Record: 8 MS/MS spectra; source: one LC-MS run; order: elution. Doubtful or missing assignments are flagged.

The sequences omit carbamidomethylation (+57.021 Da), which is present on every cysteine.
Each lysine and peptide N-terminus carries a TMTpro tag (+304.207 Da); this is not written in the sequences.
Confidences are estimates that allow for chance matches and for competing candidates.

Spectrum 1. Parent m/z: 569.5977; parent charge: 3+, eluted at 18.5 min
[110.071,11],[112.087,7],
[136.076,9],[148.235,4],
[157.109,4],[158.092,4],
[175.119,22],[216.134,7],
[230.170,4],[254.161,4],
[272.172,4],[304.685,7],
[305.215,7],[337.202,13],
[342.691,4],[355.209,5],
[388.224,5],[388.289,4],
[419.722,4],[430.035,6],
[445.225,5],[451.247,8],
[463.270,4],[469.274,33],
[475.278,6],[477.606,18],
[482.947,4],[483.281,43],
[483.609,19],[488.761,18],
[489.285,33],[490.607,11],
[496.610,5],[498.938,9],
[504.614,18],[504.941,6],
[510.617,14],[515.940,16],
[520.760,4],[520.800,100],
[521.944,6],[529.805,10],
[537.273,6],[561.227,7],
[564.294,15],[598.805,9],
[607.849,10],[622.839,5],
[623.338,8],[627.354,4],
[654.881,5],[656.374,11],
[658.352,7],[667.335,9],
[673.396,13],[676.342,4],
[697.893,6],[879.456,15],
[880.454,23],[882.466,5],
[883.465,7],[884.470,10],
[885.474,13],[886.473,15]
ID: RPDT[+79.9663]T[+79.9663]APLTDR
P(correct): 25%
Alternatives: RPDTT[+79.9663]APLT[+79.9663]DR 20%; RPDT[+79.9663]TAPLT[+79.9663]DR 15%
Peaks accounted for (first sequence): 175.119 [y1], 337.202 [b3^2], 673.396 [b3], 656.374 [b3-NH3], 305.215 [tag ion], 112.087 [immonium R-NH3], 157.109 [y1-H2O], 158.092 [y1-NH3]

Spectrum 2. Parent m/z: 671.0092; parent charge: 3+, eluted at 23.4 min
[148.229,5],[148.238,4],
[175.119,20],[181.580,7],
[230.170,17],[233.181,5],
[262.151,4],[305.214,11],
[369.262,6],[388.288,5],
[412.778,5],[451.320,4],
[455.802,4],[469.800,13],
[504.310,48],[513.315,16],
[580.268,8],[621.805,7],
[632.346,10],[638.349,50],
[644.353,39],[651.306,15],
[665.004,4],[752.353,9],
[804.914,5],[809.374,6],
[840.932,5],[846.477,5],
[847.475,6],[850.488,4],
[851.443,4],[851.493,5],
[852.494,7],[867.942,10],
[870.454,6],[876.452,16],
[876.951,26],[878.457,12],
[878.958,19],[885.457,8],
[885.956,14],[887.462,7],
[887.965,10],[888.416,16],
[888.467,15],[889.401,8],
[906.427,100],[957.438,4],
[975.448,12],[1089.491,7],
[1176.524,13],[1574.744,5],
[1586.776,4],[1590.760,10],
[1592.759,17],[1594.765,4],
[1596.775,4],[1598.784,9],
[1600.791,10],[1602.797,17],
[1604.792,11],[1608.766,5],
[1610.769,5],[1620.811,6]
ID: KSNS[+79.9663]PGTASSGSSR
P(correct): 99%
Bond coverage: 10 of 13 | Protein match: Zinc finger C2HC domain-containing protein 1A (ZC2HC1A, Q96GY0) | Organism: Homo sapiens
Peaks accounted for: 906.427 [y10], 638.349 [p-H3PO4^3], 504.310 [b4-H3PO4^2], 175.119 [y1], 888.416 [y10-H2O], 651.306 [y7], 469.800 [b3^2], 1176.524 [y13-H3PO4], 975.448 [y11-H3PO4], 305.214 [tag ion], 752.353 [y8], 889.401 [y10-NH3], 580.268 [y6], 1089.491 [y12-H3PO4], 369.262 [b1^2], 809.374 [y9], 412.778 [b2^2], 665.004 [p-H2O^3], 262.151 [y2]

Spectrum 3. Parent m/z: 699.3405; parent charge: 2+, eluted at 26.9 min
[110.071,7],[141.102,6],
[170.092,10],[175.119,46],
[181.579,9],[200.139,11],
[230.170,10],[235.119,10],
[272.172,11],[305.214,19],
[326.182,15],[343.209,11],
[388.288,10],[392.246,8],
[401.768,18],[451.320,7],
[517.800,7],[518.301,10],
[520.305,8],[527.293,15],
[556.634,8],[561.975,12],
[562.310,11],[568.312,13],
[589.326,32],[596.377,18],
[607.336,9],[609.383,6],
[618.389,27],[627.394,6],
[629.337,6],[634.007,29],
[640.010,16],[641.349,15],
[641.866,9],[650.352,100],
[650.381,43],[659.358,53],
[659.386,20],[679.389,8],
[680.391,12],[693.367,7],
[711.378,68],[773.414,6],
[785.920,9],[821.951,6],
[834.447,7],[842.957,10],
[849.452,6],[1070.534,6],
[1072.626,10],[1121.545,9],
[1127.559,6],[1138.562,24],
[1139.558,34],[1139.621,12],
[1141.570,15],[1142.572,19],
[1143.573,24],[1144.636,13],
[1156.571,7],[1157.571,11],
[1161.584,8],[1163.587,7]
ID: SQS[+79.9663]PSPSPAR
P(correct): 85%
Alternatives: SQSPS[+79.9663]PSPAR 15%
Bond coverage: 6 of 9 | Protein match: CLK4-associating serine/arginine rich protein (CLASRP, Q8N2M8) | Organism: Homo sapiens
Peaks accounted for (first sequence): 650.352 [p-H3PO4^2], 711.378 [y7], 175.119 [y1], 589.326 [b3-H3PO4], 305.214 [tag ion], 326.182 [y3-NH3], 527.293 [y5], 343.209 [y3], 392.246 [b1], 520.305 [b2], 693.367 [y7-H2O], 773.414 [b5-H3PO4]

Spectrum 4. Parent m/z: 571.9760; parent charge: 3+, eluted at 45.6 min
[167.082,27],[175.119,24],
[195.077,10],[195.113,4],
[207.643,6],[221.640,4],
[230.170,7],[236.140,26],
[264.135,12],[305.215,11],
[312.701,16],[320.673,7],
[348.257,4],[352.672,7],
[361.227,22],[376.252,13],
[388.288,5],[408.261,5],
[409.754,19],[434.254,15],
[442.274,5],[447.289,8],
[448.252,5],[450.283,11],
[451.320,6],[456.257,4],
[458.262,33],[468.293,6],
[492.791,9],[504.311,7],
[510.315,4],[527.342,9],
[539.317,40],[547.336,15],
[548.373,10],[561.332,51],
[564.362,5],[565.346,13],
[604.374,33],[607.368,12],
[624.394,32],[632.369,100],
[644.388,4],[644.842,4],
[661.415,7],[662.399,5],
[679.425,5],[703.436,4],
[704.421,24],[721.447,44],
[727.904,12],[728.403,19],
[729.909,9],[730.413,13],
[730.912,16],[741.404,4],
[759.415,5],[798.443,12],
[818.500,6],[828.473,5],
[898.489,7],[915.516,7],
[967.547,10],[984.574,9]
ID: AAGGAPS[+79.9663]PPPPVRR
P(correct): 99%
Bond coverage: 10 of 13 | Protein match: TBC1 domain family member 10B (TBC1D10B, Q4KMP7) | Organism: Homo sapiens
Peaks accounted for: 632.369 [b5], 561.332 [b4], 721.447 [y6], 539.317 [p-H3PO4^3], 604.374 [a5], 624.394 [y5], 704.421 [y6-NH3], 175.119 [y1], 361.227 [y6^2], 409.754 [y7^2], 312.701 [y5^2], 547.336 [internal PPPVR], 376.252 [b1], 798.443 [b7-H3PO4], 607.368 [y5-NH3], 305.215 [tag ion], 450.283 [internal PPVR], 527.342 [y4], 492.791 [y9-H3PO4^2], 984.574 [y9-H3PO4], 447.289 [b2], 504.311 [b3], 818.500 [y7], 644.388 [internal PPPPVR], 348.257 [a1], 510.315 [y4-NH3], 195.113 [internal PP]

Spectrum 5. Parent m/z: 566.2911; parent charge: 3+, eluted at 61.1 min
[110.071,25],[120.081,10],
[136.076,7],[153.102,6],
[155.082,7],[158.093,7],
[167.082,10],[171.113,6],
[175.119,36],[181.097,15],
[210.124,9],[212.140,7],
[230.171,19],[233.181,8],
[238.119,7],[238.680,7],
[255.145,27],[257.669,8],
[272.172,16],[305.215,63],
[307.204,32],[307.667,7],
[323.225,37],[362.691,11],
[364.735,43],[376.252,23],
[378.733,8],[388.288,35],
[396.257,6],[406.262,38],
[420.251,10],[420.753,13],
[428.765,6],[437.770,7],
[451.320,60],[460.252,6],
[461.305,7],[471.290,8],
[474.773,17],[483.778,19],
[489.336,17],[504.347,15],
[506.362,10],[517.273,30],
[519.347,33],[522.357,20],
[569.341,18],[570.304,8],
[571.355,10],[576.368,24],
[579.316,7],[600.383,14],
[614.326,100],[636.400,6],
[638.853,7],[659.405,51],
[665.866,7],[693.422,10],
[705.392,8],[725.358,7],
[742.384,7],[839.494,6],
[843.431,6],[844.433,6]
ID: TLGT[+79.9663]PTQPGSTPR
P(correct): 99%
Bond coverage: 10 of 12 | Protein match: Nucleoporin NUP35 (NUP35, Q8NFH5) | Organism: Homo sapiens
Peaks accounted for: 614.326 [y6], 305.215 [tag ion], 659.405 [b4-H3PO4], 406.262 [b1], 175.119 [y1], 519.347 [b2], 517.273 [y5], 255.145 [y2-NH3], 576.368 [b3], 272.172 [y2], 362.691 [y7-H2O^2], 158.093 [y1-NH3], 725.358 [y7-NH3], 307.667 [y6^2], 742.384 [y7], 844.433 [y8 isotope], 843.431 [y8], 460.252 [y4]

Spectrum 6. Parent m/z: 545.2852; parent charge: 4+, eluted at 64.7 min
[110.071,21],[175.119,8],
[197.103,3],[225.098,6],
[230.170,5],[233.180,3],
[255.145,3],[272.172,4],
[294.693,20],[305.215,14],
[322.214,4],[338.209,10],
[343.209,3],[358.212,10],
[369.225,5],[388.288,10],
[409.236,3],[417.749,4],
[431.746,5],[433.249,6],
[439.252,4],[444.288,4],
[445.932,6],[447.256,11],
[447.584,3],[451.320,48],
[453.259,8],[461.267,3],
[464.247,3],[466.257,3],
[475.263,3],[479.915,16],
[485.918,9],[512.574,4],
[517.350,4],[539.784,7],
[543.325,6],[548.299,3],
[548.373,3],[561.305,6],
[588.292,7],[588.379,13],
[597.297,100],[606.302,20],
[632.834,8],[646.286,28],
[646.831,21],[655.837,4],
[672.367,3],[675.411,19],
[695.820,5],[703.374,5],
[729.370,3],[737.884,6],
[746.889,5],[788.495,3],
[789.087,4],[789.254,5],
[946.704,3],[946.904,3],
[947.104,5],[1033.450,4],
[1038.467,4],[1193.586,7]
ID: RQGS[+79.9663]FSEDVISHK
P(correct): 98%
Bond coverage: 5 of 12 | Protein match: Microtubule-actin cross-linking factor 1, isoforms 1/2/3/4/5 (MACF1, Q9UPN3) | Organism: Homo sapiens
Peaks accounted for: 597.297 [b8-H3PO4^2], 451.320 [y1], 646.286 [b8^2], 646.831 [b9-H3PO4^2], 110.071 [immonium H], 294.693 [y2^2], 675.411 [y3], 305.215 [tag ion], 588.379 [y2], 358.212 [b4-H3PO4^2], 338.209 [y3^2], 1193.586 [b8-H3PO4], 539.784 [b7-H3PO4^2], 225.098 [internal SH], 431.746 [b5-H3PO4^2], 695.820 [b9^2], 703.374 [b10-H3PO4^2], 746.889 [b11-H3PO4^2], 444.288 [y5^2], 475.263 [b6-H3PO4^2], 788.495 [y4], 197.103 [internal SH-CO]

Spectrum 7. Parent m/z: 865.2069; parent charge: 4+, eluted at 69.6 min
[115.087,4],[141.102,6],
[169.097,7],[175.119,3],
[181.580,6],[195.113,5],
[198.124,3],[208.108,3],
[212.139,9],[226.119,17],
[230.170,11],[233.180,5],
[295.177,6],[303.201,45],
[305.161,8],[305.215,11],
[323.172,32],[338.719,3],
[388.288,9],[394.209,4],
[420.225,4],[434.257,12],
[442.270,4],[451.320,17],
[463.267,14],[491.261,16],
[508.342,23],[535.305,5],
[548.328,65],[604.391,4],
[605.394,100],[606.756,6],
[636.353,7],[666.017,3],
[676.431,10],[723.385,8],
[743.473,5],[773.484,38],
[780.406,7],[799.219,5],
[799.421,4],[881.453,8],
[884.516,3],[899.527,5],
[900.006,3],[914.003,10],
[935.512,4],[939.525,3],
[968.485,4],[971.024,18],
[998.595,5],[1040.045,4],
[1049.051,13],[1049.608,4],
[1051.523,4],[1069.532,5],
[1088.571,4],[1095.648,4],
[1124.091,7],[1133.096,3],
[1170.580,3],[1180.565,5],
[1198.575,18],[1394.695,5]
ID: ETTSGTSTEPVKNSS[+79.9663]PAPPQPAPGK
P(correct): 85%
Alternatives: ETTSGTSTEPVKNS[+79.9663]SPAPPQPAPGK 15%
Bond coverage: 19 of 24 | Protein match: Cyclin-dependent kinase 12 (CDK12, Q9NYV4) | Organism: Homo sapiens
Peaks accounted for (first sequence): 605.394 [y3], 548.328 [y8^2], 303.201 [y3^2], 773.484 [y5], 323.172 [internal PPQ], 508.342 [y2], 1198.575 [b9], 971.024 [b13^2], 226.119 [internal PQ], 451.320 [y1], 491.261 [internal PAPPQ], 1049.051 [b15-H3PO4^2], 434.257 [b1], 305.215 [tag ion], 914.003 [b12^2], 676.431 [y4], 723.385 [b4], 881.453 [b6], 169.097 [internal PA], 780.406 [b5], 636.353 [b3], 141.102 [internal PA-CO], 743.473 [internal PVKN], 1394.695 [b11], 535.305 [b2], 1180.565 [b9-H2O], 195.113 [internal PP], 998.595 [y7], 1069.532 [b8], 420.225 [internal PPQP], 1095.648 [y8], 1051.523 [b8-H2O], 968.485 [b7], 394.209 [internal APPQ], 1133.096 [b17-H3PO4^2], 198.124 [internal PQ-CO], 1170.580 [a9], 338.719 [y4^2], 884.516 [y6-NH3]

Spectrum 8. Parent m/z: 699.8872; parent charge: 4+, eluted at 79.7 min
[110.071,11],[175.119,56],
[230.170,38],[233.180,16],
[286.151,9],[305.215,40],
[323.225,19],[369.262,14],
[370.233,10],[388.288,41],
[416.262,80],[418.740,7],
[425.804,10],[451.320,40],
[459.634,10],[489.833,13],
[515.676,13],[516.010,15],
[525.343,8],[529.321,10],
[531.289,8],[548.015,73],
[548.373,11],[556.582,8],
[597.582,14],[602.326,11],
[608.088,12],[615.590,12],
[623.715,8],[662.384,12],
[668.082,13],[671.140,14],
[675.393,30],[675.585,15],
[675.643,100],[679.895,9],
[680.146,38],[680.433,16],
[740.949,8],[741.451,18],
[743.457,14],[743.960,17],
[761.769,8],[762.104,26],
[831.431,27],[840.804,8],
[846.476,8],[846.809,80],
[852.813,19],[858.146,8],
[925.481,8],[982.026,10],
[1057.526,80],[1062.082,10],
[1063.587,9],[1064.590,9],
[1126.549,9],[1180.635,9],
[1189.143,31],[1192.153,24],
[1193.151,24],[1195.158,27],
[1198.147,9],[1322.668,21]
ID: KLQLERPVS[+79.9663]PETQADLQR
P(correct): 99%
Bond coverage: 10 of 17 | Protein match: NHS-like protein 3 (NHSL3, Q9P206) | Organism: Homo sapiens
Peaks accounted for: 1057.526 [y9], 416.262 [y3], 175.119 [y1], 305.215 [tag ion], 675.393 [p-H3PO4^4], 831.431 [y7], 1322.668 [y12-H3PO4], 680.433 [b6-NH3^2], 369.262 [b1^2], 489.833 [b3^2], 602.326 [y5], 425.804 [b2^2], 459.634 [b6^3], 286.151 [y2-NH3], 1126.549 [y10-H3PO4], 531.289 [y4]

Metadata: The analysed material came from Homo sapiens. Organoids were sonicated and digested with trypsin on S-Traps, then labelled in five TMTpro 16-plexes with a pooled reference channel. Peptides were split for high-pH reverse-phase fractionation (8 fractions) and Fe-NTA phosphopeptide enrichment (5 fractions), then analysed on an Orbitrap Fusion Lumos. Conditions of this sample: material: cortical organoids. Digestion enzyme: trypsin. Recorded with HCD fragmentation (instrument: Orbitrap Fusion Lumos).